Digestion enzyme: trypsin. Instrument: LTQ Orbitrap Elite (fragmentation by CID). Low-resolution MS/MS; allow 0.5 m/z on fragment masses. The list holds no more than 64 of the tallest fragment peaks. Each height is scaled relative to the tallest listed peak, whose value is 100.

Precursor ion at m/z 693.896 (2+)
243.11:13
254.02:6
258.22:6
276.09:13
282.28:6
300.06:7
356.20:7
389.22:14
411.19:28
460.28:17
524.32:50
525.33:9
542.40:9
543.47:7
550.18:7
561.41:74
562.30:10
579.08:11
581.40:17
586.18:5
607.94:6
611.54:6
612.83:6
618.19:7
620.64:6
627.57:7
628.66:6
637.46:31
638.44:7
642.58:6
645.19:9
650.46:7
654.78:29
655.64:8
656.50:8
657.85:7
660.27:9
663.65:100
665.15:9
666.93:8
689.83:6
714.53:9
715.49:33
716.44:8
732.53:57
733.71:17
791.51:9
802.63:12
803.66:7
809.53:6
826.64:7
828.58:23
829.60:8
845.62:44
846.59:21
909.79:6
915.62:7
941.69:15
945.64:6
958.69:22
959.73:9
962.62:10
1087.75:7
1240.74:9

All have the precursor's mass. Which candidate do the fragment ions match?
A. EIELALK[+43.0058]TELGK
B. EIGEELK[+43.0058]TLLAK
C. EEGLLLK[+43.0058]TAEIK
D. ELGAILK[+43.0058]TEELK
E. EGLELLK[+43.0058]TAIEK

EGLELLK[+43.0058]TAIEK, labeled E. Matched b and y ions by option: 4 for A, 8 for B, 11 for C, 6 for D and 14 for E.

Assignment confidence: 90%
Fragment assignments:
y2-18	258.22
y2	276.09
b3-18	282.28
y3	389.22
b4-18	411.19
y4	460.28
b5-18	524.32
b5-18 iso1	525.33
b5	542.40
y5	561.41
y5 iso1	562.30
b6-18	637.46
y6-18	714.53
y6-17	715.49
y6-17 iso1	716.44
y6	732.53
y6 iso1	733.71
b7-17	809.53
b7	826.64
y7-17	828.58
y7-17 iso1	829.60
y7	845.62
y7 iso1	846.59
y8-17	941.69
y8	958.69
y8 iso1	959.73
y9	1087.75
b11	1240.74